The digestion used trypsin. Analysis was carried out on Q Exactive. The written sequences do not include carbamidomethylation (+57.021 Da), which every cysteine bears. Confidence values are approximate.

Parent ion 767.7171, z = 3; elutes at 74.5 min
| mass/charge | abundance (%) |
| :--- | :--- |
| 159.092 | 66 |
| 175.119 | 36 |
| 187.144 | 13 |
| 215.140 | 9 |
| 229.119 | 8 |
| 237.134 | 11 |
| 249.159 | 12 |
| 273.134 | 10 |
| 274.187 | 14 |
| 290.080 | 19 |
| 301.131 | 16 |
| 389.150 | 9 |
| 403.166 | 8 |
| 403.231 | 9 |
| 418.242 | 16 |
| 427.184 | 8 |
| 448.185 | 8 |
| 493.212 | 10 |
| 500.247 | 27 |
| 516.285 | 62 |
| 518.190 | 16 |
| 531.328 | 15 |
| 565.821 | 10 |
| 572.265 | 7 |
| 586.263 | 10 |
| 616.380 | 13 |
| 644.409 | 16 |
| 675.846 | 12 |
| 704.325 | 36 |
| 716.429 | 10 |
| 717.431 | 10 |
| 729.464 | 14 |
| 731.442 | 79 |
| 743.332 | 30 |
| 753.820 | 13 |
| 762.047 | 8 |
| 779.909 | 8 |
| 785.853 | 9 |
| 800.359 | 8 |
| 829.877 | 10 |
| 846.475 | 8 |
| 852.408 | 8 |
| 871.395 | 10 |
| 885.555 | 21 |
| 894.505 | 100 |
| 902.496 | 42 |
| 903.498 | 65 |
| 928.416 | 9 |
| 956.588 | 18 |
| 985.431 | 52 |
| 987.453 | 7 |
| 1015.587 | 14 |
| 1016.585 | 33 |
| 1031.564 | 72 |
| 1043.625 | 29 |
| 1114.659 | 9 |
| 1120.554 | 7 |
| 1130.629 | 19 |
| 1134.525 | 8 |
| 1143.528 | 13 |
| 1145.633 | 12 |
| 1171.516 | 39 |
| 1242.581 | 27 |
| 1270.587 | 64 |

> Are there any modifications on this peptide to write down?
Modifications to report: none.

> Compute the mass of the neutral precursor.
The value is 2300.129 Da, the product of (m/z − 1.00728) and 3.

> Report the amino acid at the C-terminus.
That is arginine (R).

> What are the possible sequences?
RVEDQDGAGGWVHYSLLSGVR
Assignment confidence: 0.99

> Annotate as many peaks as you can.
159.09 -> immonium W | 175.12 -> y(1) | 229.12 -> int(VE) | 237.13 -> int(VH) | 273.13 -> int(HY-CO) | 274.19 -> y(2) | 301.13 -> int(HY) | 418.24 -> y(4) | 500.25 -> b(4) | 516.29 -> y(9)(2+) | 531.33 -> y(5) | 565.82 -> y(10)(2+) | 586.26 -> b(11)(2+) | 644.41 -> y(6) | 704.33 -> b(13)(2+) | 731.44 -> y(7) | 743.33 -> b(6) | 762.05 -> precursor-NH3(3+) | 779.91 -> y(15)(2+) | 785.85 -> b(14)(2+) | 800.36 -> b(7) | 871.40 -> b(8) | 894.51 -> y(8) | 928.42 -> b(9) | 985.43 -> b(10) | 1031.56 -> y(9) | 1130.63 -> y(10) | 1171.52 -> b(11) | 1242.58 -> a(12) | 1270.59 -> b(12)

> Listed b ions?
b4, b6, b7, b8, b9, b10, b11, b12, b13 and b14.

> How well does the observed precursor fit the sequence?
From the calculated m/z, 767.7172, an error of -0.1 ppm follows.

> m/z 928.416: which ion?
m/z 928.416 is b(9): the first 9 residues (RVEDQDGAG), charge 1+.

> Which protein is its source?
SH3-like domain-containing protein (Pden_1942, A1B3E1), residues 113 to 133.